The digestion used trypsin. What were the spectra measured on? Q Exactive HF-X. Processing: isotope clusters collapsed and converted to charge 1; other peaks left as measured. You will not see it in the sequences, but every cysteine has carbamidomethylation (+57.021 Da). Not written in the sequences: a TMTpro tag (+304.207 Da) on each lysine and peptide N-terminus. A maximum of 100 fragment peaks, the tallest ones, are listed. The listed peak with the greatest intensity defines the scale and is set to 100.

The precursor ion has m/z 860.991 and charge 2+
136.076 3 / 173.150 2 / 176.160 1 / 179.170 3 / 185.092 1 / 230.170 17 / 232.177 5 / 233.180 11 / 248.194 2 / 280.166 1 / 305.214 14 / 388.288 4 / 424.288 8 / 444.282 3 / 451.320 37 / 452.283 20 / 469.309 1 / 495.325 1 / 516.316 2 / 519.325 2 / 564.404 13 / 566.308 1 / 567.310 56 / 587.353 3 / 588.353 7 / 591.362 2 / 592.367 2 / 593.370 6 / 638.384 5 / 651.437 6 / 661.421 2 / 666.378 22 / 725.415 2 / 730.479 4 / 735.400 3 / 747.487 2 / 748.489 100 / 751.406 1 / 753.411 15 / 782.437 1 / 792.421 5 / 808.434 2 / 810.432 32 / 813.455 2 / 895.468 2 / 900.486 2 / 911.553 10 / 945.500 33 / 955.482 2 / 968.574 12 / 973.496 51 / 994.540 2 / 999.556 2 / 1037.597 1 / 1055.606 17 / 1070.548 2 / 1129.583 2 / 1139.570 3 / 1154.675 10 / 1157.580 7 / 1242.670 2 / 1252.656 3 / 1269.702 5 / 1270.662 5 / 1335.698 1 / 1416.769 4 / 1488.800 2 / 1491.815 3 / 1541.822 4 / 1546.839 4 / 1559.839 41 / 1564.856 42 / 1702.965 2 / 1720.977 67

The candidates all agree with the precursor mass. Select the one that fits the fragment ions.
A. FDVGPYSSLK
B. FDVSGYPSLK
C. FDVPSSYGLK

(B)

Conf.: very strong
Annotation: Y immonium = 136.076 | internal PS = 185.092 | tag ion = 305.214 | a1 = 424.288 | y1 = 451.320 | b1 = 452.283 | y2 = 564.404 | b2 = 567.310 | a3 = 638.384 | y3 = 651.437 | b3 = 666.378 | a4 = 725.415 | y4-H2O = 730.479 | b4-H2O = 735.400 | y4 = 748.489 | b4 = 753.411 | a5 = 782.437 | b5-H2O = 792.421 | b5 = 810.432 | y5 = 911.553 | a6 = 945.500 | b6-H2O = 955.482 | y6 = 968.574 | b6 = 973.496 | y7-H2O = 1037.597 | y7 = 1055.606 | b7 = 1070.548 | a8 = 1129.583 | b8-H2O = 1139.570 | y8 = 1154.675 | b8 = 1157.580 | a9 = 1242.670 | b9-H2O = 1252.656 | y9 = 1269.702 | b9 = 1270.662 | p = 1720.977